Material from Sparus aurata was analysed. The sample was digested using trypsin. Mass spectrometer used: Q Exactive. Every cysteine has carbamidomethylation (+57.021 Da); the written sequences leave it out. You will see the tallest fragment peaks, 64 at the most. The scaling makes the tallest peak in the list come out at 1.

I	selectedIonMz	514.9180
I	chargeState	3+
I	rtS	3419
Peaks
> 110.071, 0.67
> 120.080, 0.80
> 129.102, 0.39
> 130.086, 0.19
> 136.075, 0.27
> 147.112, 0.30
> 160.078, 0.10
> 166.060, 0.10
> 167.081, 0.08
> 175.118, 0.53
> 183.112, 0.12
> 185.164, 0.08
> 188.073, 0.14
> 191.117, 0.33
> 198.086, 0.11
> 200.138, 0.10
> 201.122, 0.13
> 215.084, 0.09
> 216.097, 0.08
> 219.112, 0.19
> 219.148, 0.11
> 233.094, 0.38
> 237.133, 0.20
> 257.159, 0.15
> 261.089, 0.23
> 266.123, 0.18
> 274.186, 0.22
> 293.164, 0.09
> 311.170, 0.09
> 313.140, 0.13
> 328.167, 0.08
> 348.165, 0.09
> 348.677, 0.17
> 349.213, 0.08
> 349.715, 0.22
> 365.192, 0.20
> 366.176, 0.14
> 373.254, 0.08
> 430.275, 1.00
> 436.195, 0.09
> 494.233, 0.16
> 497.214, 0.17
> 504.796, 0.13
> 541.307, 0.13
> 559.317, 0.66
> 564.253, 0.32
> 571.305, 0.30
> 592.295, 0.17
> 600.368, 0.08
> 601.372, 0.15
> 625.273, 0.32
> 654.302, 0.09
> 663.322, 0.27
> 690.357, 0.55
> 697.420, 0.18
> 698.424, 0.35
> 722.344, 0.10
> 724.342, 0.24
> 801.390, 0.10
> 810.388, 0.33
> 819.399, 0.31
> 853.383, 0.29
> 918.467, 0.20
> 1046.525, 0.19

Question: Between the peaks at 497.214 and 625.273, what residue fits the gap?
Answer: Here the gap is 128.059, a match for glutamine (Q) with its residue mass of 128.059.

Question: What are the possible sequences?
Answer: MEVHQVEMEGVVR (0.99)

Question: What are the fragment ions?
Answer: {"110.071": "Imm-H", "175.118": "y1", "233.094": "a2", "237.133": "internal VH", "257.159": "y2-NH3", "261.089": "b2", "266.123": "internal HQ", "274.186": "y2", "313.140": "b5^2", "348.165": "internal EVH-H2O", "365.192": "internal VHQ", "366.176": "internal EVH", "373.254": "y3", "430.275": "y4", "494.233": "internal EVHQ", "497.214": "b4", "541.307": "y5-H2O", "559.317": "y5", "592.295": "y10^2", "625.273": "b5", "690.357": "y6", "724.342": "b6", "801.390": "y7-H2O", "819.399": "y7", "853.383": "b7", "918.467": "y8", "1046.525": "y9"}

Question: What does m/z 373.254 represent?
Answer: For m/z 373.254, the assignment is y3: the last 3 residues (VVR), charge 1+.

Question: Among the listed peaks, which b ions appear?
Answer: b2, b4, b5, b6 and b7.